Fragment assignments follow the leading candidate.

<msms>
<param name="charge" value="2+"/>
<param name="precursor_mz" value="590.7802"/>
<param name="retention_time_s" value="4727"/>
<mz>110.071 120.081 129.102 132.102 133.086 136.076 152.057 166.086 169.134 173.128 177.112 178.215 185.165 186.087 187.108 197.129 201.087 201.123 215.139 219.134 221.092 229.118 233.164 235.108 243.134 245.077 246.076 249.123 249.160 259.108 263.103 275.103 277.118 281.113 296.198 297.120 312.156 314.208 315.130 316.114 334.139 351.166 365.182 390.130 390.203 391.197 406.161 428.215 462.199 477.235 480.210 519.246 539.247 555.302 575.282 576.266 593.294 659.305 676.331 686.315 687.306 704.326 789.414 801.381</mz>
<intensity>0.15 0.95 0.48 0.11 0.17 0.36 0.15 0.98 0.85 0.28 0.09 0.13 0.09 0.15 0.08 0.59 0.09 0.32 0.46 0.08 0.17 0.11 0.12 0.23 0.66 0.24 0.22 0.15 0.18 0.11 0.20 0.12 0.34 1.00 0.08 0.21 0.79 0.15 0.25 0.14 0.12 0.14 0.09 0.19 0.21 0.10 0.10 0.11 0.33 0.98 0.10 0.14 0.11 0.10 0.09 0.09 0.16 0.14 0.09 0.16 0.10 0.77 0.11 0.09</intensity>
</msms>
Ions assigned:
ion	m/z
immonium F	120.081
y1	166.086
internal PV-CO	169.134
internal GQ	186.087
internal PV	197.129
a2	215.139
b2	243.134
internal EF-CO	249.123
internal EF-H2O	259.108
y2-H2O	263.103
internal EF	277.118
y2	281.113
internal EGQ-H2O	297.120
internal PVD	312.156
internal EGQ	315.130
internal FEG	334.139
b3	390.203
internal EFE	406.161
internal FEGQ	462.199
y4	477.235
b4	519.246
b5	576.266
a6	676.331
b6-H2O	686.315
b6-NH3	687.306
b6	704.326
b7	801.381
Best hit: IEFEGQPVDF (prob. 99%)
Mods: none
Calculated mass: 1179.5448 Da
Precursor mass error: +0.9 ppm
Bonds covered: 8 of 9
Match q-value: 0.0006
From protein: Carbamoyl-phosphate synthase [ammonia], mitochondrial (CPS1, P31327)
Taxon: Homo sapiens
Order not shown by the fragments: I1-E2

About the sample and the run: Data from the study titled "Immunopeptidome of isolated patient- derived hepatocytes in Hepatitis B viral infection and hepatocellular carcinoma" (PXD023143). The biological material was derived from Homo sapiens. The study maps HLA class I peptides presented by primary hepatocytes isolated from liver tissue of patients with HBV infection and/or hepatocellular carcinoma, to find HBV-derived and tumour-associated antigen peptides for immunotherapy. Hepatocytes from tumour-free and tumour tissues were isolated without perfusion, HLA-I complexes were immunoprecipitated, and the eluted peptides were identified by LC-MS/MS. Conditions of this sample: extract: HLA-I bound peptides (immunoprecipitation). Digestion protocol: none (no protease). The mass spectrometer used was Orbitrap Fusion Lumos, with HCD as the fragmentation method.